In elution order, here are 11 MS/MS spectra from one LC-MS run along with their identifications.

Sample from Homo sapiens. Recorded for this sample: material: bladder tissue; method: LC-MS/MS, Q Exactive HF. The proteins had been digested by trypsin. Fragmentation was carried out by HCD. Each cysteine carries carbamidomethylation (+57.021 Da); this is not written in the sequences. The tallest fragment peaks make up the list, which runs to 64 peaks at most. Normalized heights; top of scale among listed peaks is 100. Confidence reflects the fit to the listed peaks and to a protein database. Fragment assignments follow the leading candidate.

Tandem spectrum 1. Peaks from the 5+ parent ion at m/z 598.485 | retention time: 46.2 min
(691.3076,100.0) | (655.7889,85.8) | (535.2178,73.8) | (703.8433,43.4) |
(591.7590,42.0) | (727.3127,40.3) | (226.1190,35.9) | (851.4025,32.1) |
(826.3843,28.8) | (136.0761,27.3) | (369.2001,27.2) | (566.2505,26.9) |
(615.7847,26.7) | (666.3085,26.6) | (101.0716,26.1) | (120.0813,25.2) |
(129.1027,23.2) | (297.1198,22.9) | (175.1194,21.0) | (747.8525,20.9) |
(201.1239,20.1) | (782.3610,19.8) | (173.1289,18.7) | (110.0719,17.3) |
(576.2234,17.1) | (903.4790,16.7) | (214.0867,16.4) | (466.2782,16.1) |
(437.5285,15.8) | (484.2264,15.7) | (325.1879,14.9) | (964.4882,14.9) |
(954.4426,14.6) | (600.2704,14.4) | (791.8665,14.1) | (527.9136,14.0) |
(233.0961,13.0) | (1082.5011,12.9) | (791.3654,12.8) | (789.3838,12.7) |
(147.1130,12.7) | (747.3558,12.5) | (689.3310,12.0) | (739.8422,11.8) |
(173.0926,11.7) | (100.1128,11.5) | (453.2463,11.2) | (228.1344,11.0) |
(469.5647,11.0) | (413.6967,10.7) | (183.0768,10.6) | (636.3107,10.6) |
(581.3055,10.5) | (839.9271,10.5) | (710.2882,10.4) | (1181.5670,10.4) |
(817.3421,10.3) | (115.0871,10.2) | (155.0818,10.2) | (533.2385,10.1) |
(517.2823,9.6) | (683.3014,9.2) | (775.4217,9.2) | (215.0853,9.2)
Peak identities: 101.0716 (Imm-Q), 110.0719 (Imm-H), 136.0761 (Imm-Y), 173.1289 (internal LS-CO), 175.1194 (y1), 201.1239 (internal LS), 226.1190 (internal PQ), 228.1344 (internal QV), 325.1879 (internal PQV), 369.2001 (y3), 413.6967 (y7^2), 437.5285 (b10^3), 453.2463 (internal PQVQ), 469.5647 (y12^3), 484.2264 (y4), 527.9136 (b13^3), 533.2385 (y9-NH3^2), 535.2178 (b8^2), 581.3055 (internal PQVQQ), 591.7590 (b9^2), 655.7889 (b10^2), 691.3076 (b11^2), 703.8433 (y12^2), 710.2882 (y6-NH3), 727.3127 (y6), 747.3558 (y13^2), 747.8525 (b12^2), 782.3610 (b13-H2O^2), 791.3654 (b13^2), 791.8665 (b13^2 iso1), 817.3421 (b6), 826.3843 (y7), 954.4426 (y8), 1082.5011 (y9), 1181.5670 (y10)
Candidate: RHCAYEHDIQALSPQVQQVQDDGHR picked at isotope +1 (confidence 90%)
Modifications: only the fixed ones

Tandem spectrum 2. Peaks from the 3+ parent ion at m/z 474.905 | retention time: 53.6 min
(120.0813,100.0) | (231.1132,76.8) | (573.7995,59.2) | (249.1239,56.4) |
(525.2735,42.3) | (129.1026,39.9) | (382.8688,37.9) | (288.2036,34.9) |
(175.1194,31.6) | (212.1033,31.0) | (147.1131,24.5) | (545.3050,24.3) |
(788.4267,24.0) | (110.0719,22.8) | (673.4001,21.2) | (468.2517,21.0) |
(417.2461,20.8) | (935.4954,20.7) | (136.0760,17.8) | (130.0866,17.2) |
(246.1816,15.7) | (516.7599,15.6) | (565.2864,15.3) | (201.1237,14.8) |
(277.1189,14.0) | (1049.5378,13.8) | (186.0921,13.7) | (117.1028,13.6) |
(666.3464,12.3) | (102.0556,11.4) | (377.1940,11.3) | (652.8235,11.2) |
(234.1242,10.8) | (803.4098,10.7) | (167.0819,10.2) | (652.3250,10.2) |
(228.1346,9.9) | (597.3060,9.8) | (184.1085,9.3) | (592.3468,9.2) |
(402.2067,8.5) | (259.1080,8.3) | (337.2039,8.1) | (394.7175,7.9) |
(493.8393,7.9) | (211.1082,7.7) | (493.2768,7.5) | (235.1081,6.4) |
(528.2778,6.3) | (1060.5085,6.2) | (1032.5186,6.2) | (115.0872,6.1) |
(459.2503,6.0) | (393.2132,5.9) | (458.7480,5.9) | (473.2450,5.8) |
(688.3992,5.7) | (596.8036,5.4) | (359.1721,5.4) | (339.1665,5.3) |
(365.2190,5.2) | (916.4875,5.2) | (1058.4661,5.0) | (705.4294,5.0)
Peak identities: 102.0556 (a1), 120.0813 (Imm-F), 175.1194 (y1), 184.1085 (internal PN-CO), 212.1033 (internal PN), 249.1239 (a2), 259.1080 (b2-H2O), 277.1189 (b2), 288.2036 (y2), 337.2039 (y5^2), 359.1721 (internal FPN), 382.8688 (y9^3), 394.7175 (y6^2), 417.2461 (y3), 459.2503 (y7-H2O^2), 468.2517 (y7^2), 516.7599 (y8-NH3^2), 525.2735 (y8^2), 528.2778 (y4-NH3), 545.3050 (y4), 565.2864 (y9-NH3^2), 573.7995 (y9^2), 673.4001 (y5), 788.4267 (y6), 935.4954 (y7), 1032.5186 (y8-NH3), 1049.5378 (y8)
Candidate: EFPNFDKQELR (confidence 99%)
Modifications: none

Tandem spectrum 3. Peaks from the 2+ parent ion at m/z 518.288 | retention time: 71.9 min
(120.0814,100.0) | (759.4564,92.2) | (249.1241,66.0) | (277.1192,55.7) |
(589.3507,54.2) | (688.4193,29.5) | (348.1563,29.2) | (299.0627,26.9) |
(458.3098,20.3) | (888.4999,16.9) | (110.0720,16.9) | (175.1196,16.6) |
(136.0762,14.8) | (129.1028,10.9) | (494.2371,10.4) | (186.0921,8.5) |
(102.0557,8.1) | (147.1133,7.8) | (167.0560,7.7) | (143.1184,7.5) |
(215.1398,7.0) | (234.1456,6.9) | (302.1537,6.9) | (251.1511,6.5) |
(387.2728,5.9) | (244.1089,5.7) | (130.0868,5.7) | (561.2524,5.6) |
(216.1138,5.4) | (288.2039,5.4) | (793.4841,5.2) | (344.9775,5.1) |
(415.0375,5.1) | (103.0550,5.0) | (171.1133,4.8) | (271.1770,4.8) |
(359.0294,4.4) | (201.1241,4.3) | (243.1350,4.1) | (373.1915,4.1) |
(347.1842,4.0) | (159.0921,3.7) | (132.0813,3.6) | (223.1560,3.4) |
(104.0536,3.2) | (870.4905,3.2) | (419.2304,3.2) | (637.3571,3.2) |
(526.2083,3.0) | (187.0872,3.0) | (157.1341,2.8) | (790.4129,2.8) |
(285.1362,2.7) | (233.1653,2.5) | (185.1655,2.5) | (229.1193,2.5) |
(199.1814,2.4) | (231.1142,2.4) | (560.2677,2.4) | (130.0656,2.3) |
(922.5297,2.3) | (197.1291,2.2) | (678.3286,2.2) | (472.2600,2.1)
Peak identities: 102.0557 (Imm-E), 104.0536 (Imm-M), 120.0814 (Imm-F), 143.1184 (internal AV-CO), 171.1133 (internal AV), 175.1196 (y1), 249.1241 (a2), 271.1770 (y2-NH3), 277.1192 (b2), 288.2039 (y2), 302.1537 (internal AVM), 348.1563 (b3), 373.1915 (internal AVMA), 387.2728 (y3), 458.3098 (y4), 589.3507 (y5), 688.4193 (y6), 759.4564 (y7), 870.4905 (y8-H2O), 888.4999 (y8)
Candidate: FEAVMAVLR (confidence 99%)
Modifications: none

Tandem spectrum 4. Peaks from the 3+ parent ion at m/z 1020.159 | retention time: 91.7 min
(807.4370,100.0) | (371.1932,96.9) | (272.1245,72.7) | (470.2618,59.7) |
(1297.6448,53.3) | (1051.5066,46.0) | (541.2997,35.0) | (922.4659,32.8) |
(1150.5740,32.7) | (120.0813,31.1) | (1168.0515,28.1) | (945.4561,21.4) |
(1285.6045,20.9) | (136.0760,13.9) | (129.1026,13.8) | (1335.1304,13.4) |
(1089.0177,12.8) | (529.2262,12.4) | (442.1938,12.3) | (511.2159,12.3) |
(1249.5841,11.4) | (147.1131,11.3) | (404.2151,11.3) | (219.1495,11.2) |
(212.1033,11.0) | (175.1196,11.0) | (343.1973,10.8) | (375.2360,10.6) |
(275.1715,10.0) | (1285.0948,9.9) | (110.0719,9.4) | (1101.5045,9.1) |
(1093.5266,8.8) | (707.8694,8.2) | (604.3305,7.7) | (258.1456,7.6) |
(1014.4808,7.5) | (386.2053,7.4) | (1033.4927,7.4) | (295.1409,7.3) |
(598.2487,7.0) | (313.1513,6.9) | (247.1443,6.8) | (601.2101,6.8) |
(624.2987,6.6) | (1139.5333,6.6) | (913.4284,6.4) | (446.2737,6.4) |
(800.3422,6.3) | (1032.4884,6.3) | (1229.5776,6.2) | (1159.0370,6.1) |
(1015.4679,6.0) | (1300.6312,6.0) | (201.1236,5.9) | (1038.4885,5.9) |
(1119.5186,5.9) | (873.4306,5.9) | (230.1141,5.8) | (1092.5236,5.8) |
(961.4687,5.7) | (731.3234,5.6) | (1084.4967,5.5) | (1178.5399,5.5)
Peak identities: 120.0813 (Imm-F), 136.0760 (Imm-Y), 175.1196 (y1), 201.1236 (internal SL), 212.1033 (b2-H2O), 219.1495 (internal FV-CO), 230.1141 (b2), 247.1443 (internal FV), 295.1409 (internal PNT-H2O), 313.1513 (internal PNT), 375.2360 (y3), 442.1938 (internal PNTE), 446.2737 (y4), 529.2262 (internal PNTES), 601.2101 (b6-NH3), 731.3234 (b7), 800.3422 (b8-H2O), 807.4370 (y7), 913.4284 (b9-H2O), 922.4659 (y8), 961.4687 (y17-NH3^2), 1014.4808 (b10-H2O), 1015.4679 (b10-NH3), 1032.4884 (b10), 1033.4927 (y9-H2O), 1051.5066 (y9), 1101.5045 (b11-H2O), 1119.5186 (b11), 1150.5740 (y10), 1297.6448 (y11)
Candidate: QTADDSLSLTSPNTESIFVEDPYTASLR picked at isotope +1 (confidence 90%)
Modifications: none

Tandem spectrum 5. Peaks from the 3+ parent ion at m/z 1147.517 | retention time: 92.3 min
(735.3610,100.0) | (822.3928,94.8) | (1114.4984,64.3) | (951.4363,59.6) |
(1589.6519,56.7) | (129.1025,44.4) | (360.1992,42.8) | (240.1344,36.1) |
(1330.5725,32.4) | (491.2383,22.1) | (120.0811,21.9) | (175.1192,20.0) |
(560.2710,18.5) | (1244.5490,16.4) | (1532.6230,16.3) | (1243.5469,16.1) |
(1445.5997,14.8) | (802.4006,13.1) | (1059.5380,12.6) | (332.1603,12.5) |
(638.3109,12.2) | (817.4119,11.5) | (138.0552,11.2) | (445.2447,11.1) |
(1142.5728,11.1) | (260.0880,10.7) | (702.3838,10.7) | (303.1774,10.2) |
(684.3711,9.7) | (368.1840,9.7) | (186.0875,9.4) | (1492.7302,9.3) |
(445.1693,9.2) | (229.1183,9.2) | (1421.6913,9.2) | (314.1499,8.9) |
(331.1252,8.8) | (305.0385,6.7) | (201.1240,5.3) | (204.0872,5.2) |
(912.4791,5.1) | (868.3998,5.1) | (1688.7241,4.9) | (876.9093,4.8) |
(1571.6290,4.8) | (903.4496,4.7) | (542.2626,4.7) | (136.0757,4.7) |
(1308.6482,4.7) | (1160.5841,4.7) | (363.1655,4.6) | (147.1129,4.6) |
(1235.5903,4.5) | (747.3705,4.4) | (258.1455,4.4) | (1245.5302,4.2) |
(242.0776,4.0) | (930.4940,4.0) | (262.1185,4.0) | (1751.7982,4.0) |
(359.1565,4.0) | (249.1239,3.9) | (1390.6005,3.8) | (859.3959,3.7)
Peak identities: 120.0811 (Imm-F), 136.0757 (Imm-Y), 175.1192 (y1), 186.0875 (internal NA), 201.1240 (internal ID-CO), 229.1183 (internal ID), 240.1344 (b2-H2O), 242.0776 (internal GSD-H2O), 249.1239 (internal TF), 258.1455 (b2), 260.0880 (internal GSD), 262.1185 (internal FN), 303.1774 (y3), 314.1499 (internal PSF-H2O), 331.1252 (internal AGSD), 332.1603 (internal PSF), 359.1565 (internal GSDV), 360.1992 (y4), 363.1655 (internal TFN), 368.1840 (y7^2), 445.2447 (internal PSFI), 491.2383 (y5), 560.2710 (internal PSFID), 638.3109 (y6), 684.3711 (b6-H2O), 702.3838 (b6), 735.3610 (y7), 817.4119 (b7), 822.3928 (y8), 912.4791 (b8-H2O), 930.4940 (b8), 951.4363 (y9), 1059.5380 (b9), 1114.4984 (y10), 1142.5728 (b10-H2O), 1160.5841 (b10), 1243.5469 (y11), 1244.5490 (y11 iso1), 1330.5725 (y12), 1421.6913 (b12), 1445.5997 (y13), 1492.7302 (b13), 1532.6230 (y14), 1589.6519 (y15), 1688.7241 (y16), 1751.7982 (b16)
Candidate: EKPSFIDLETFNAGSDVGSDSEYESPFMGGAR picked at isotope +1 (confidence 90%)
Modifications: none

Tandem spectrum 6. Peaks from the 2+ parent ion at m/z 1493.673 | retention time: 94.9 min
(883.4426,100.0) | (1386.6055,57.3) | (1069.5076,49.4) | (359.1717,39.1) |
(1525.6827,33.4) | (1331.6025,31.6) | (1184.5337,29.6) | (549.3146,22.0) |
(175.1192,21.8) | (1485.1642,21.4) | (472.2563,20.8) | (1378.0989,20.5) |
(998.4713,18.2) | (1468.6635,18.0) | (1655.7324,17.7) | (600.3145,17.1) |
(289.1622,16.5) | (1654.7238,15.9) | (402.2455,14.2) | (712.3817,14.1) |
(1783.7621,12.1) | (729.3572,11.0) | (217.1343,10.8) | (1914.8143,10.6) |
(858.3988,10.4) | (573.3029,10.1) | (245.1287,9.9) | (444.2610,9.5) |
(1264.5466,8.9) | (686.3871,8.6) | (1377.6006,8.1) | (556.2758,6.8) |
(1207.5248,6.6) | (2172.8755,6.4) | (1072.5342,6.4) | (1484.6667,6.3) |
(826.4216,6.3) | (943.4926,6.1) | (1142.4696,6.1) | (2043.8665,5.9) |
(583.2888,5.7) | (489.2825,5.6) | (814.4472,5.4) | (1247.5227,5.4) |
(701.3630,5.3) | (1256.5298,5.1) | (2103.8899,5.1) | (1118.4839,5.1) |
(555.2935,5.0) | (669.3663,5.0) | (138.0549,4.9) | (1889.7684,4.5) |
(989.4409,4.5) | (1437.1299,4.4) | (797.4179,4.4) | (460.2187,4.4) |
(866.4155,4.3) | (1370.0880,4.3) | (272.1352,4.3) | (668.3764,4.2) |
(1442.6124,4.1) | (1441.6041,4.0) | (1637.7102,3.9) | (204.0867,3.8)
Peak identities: 175.1192 (y1), 217.1343 (internal PF-CO), 245.1287 (internal PF), 272.1352 (y2-NH3), 289.1622 (y2), 359.1717 (internal PFN), 402.2455 (y3), 460.2187 (internal TPFN), 472.2563 (internal PFNL), 549.3146 (y4), 555.2935 (b5-H2O), 556.2758 (b5-NH3), 573.3029 (b5), 600.3145 (internal PFNLQ), 668.3764 (b6-H2O), 669.3663 (b6-NH3), 686.3871 (b6), 712.3817 (y5), 729.3572 (internal PFNLQE), 797.4179 (b7-NH3), 814.4472 (b7), 826.4216 (y6), 866.4155 (y7-NH3), 883.4426 (y7), 943.4926 (b8), 998.4713 (y8), 1069.5076 (y9), 1072.5342 (b9), 1142.4696 (y19-NH3^2), 1184.5337 (y10), 1207.5248 (y20^2), 1264.5466 (y21^2), 1331.6025 (y11), 1377.6006 (y23-H2O^2), 1378.0989 (y23-NH3^2), 1386.6055 (y23^2), 1437.1299 (y24^2), 1468.6635 (y12), 1484.6667 (precursor-H2O^2), 1485.1642 (precursor-NH3^2), 1525.6827 (y13), 1654.7238 (y14), 1655.7324 (b14), 1783.7621 (y15), 1914.8143 (y16), 2043.8665 (y17), 2103.8899 (b18)
Candidate: ITPFNLQEEMEEGHFDADGNYFLNR (confidence 99%)
Modifications: none

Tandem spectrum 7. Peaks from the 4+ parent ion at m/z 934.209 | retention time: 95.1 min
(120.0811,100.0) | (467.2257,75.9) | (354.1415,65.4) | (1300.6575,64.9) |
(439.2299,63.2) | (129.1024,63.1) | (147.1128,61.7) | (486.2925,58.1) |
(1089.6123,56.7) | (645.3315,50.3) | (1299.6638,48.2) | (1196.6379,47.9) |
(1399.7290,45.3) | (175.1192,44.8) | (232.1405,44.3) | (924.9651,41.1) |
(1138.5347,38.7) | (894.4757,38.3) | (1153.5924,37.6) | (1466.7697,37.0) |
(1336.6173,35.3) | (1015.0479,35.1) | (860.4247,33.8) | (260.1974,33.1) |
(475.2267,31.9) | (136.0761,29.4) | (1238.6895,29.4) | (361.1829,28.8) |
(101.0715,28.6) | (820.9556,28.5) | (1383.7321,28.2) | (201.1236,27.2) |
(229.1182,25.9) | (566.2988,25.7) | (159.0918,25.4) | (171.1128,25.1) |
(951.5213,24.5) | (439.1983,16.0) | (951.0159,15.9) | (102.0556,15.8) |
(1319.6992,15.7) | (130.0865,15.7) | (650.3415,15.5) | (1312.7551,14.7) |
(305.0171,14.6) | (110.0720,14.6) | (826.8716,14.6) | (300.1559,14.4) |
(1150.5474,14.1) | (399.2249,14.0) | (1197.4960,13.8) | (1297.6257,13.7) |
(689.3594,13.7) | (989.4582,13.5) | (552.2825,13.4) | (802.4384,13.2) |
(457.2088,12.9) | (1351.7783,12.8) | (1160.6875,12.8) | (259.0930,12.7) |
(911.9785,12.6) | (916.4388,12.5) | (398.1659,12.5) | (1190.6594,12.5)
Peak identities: 101.0715 (Imm-Q), 102.0556 (Imm-E), 110.0720 (Imm-H), 120.0811 (Imm-F), 175.1192 (y1), 232.1405 (y2), 361.1829 (y3), 645.3315 (y6), 860.4247 (y8), 894.4757 (b15^2), 951.0159 (b16^2), 951.5213 (b16^2 iso1), 989.4582 (y9), 1015.0479 (b17^2)
Candidate: KPLNFQNLPEHLDQLLQVDNEEEESQGQVEGR picked at isotope +1 (confidence 90%)
Modifications: none

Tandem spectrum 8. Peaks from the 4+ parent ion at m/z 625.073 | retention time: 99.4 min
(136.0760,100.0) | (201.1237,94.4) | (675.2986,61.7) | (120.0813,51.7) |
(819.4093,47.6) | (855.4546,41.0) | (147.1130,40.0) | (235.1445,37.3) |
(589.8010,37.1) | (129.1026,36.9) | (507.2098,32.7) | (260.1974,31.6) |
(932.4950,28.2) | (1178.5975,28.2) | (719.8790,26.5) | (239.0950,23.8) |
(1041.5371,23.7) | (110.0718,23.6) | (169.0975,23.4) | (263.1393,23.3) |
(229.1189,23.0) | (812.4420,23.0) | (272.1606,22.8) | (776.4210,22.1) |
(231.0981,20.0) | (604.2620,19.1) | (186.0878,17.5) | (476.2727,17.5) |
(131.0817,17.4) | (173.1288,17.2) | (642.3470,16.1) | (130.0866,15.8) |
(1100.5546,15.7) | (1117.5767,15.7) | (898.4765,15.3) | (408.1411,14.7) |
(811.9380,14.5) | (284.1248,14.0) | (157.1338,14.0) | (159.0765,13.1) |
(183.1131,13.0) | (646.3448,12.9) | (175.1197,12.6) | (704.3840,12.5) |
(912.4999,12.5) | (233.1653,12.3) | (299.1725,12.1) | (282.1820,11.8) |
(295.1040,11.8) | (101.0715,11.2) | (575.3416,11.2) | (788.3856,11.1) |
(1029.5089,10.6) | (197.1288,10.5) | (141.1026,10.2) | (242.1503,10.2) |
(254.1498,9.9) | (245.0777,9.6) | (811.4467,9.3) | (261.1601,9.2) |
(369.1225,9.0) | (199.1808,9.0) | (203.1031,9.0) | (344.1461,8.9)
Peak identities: 110.0718 (Imm-H), 120.0813 (Imm-F), 129.1026 (y1-H2O), 130.0866 (y1-NH3), 131.0817 (internal SA-CO), 136.0760 (Imm-Y), 141.1026 (internal PA-CO), 147.1130 (y1), 159.0765 (internal SA), 169.0975 (internal PA), 173.1288 (internal LS-CO), 183.1131 (internal LS-H2O), 201.1237 (internal LS), 233.1653 (internal IF-CO), 235.1445 (a2), 245.0777 (internal ED), 254.1498 (internal ALS-H2O), 260.1974 (y2), 261.1601 (internal IF), 263.1393 (b2), 272.1606 (internal ALS), 282.1820 (internal PAL), 284.1248 (internal DPA), 408.1411 (internal YED), 507.2098 (b4), 589.8010 (y9^2), 604.2620 (b5), 646.3448 (y10^2), 675.2986 (b6), 719.8790 (y11^2), 776.4210 (y12^2), 788.3856 (b7), 811.9380 (y13^2), 812.4420 (y13^2 iso1), 855.4546 (y14^2), 1041.5371 (y8), 1178.5975 (y9)
Candidate: VYEDPALSAIFLHNNYNYILK (confidence 99%)
Modifications: none

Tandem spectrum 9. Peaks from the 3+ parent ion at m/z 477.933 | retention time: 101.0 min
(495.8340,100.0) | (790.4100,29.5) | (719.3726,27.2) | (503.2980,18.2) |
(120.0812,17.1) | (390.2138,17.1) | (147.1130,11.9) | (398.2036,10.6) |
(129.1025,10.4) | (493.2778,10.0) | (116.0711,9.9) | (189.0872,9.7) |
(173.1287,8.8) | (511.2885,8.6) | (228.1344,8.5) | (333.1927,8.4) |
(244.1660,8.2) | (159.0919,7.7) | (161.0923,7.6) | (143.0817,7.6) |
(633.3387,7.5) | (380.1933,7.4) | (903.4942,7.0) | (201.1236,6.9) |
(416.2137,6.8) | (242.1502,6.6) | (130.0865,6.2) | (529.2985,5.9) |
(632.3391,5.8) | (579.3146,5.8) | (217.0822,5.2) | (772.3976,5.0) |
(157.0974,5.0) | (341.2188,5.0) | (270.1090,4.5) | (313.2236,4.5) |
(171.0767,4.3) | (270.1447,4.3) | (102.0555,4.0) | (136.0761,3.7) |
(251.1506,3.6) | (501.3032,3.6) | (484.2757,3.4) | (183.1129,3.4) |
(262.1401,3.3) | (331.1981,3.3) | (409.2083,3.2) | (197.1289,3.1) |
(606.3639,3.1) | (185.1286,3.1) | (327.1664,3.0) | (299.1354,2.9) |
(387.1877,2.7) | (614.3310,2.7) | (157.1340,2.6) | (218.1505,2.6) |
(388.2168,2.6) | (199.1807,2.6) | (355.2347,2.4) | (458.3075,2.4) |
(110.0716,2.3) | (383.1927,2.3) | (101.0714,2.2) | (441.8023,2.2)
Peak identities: 102.0555 (Imm-E), 129.1025 (y1-H2O), 130.0865 (y1-NH3), 147.1130 (y1), 157.0974 (internal VG), 157.1340 (internal AL-CO), 159.0919 (Imm-W), 161.0923 (a2), 171.0767 (b2-H2O), 173.1287 (internal TV-CO), 183.1129 (internal TV-H2O), 185.1286 (internal AL), 189.0872 (b2), 201.1236 (internal TV), 217.0822 (internal SE), 228.1344 (internal VGA), 242.1502 (internal GAL), 270.1447 (b3-H2O), 327.1664 (b4-H2O), 333.1927 (y2), 341.2188 (internal VGAL), 355.2347 (internal GALL), 387.1877 (internal SELG), 388.2168 (a5), 390.2138 (y3), 398.2036 (b5-H2O), 416.2137 (b5), 501.3032 (a6), 503.2980 (y4), 511.2885 (b6-H2O), 529.2985 (b6), 614.3310 (y5-H2O), 632.3391 (y5), 719.3726 (y6), 772.3976 (y7-H2O), 790.4100 (y7), 903.4942 (y8)
Candidate: STVGALLASELGWK (confidence 99%)
Modifications: none

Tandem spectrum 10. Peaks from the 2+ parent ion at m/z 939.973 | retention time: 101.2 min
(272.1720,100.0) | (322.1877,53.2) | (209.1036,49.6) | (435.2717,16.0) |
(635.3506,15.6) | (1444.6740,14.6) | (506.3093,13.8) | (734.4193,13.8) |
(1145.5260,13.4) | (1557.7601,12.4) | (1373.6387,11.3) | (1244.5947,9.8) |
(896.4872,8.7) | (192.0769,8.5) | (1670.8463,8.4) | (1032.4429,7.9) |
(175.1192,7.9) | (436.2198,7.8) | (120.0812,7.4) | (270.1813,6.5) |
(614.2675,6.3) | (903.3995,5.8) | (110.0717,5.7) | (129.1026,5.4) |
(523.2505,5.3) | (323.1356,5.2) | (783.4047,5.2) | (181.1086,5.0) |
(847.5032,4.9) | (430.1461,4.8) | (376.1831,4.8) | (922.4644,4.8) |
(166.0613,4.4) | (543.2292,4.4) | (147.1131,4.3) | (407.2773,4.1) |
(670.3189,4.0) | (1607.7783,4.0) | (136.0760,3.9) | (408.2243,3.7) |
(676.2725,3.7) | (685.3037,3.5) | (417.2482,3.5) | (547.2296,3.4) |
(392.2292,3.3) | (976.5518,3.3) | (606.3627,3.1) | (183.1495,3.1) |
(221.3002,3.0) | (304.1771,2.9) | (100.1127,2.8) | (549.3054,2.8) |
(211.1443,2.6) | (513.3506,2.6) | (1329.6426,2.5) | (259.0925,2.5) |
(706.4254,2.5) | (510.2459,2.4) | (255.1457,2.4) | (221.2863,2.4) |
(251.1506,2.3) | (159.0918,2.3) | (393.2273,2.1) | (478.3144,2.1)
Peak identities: 110.0717 (Imm-H), 175.1192 (y1), 181.1086 (a2), 209.1036 (b2), 251.1506 (internal HL), 255.1457 (y2-NH3), 272.1720 (y2), 304.1771 (b3-H2O), 322.1877 (b3), 407.2773 (a4), 435.2717 (b4), 478.3144 (a5), 506.3093 (b5), 547.2296 (y4), 635.3506 (b6), 676.2725 (y5), 706.4254 (a7), 734.4193 (b7), 847.5032 (b8), 903.3995 (y7), 976.5518 (b9), 1032.4429 (y8), 1145.5260 (y9), 1244.5947 (y10), 1373.6387 (y11), 1444.6740 (y12), 1557.7601 (y13), 1607.7783 (b14), 1670.8463 (y14)
Candidate: AHLLAEVIENLECDPR (confidence 99%)
Modifications: only the fixed ones

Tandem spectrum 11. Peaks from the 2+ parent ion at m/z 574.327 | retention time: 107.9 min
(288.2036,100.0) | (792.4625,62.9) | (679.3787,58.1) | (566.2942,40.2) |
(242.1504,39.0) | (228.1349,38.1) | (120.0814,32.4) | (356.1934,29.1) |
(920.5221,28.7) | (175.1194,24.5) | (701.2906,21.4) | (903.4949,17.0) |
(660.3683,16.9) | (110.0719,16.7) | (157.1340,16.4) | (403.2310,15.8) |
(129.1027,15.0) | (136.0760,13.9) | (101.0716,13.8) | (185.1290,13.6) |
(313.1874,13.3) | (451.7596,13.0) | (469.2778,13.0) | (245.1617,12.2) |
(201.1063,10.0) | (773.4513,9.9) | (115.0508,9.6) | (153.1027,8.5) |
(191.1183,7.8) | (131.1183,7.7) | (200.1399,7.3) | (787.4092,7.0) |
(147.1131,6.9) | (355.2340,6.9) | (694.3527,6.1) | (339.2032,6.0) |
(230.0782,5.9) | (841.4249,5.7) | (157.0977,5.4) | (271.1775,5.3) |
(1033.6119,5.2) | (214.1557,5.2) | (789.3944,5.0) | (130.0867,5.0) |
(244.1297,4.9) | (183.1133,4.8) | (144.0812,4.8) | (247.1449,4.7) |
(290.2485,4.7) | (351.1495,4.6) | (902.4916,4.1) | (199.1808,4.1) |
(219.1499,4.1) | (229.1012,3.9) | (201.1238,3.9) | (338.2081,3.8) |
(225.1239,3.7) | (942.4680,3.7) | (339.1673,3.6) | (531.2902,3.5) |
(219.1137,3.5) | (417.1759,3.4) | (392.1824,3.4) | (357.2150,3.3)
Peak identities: 101.0716 (Imm-Q), 115.0508 (b1), 136.0760 (Imm-Y), 175.1194 (y1), 200.1399 (a2), 214.1557 (internal LQ-CO), 228.1349 (b2), 242.1504 (internal LQ), 271.1775 (y2-NH3), 288.2036 (y2), 339.1673 (b3-NH3), 355.2340 (internal LQL), 356.1934 (b3), 392.1824 (internal LYD), 403.2310 (y3), 451.7596 (y7-H2O^2), 469.2778 (b4), 566.2942 (y4), 679.3787 (y5), 792.4625 (y6), 903.4949 (y7-NH3), 920.5221 (y7), 1033.6119 (y8)
Candidate: (+43.01)-ALQLLYDLR (confidence 99%)
Modifications: carbamylation on the N-terminus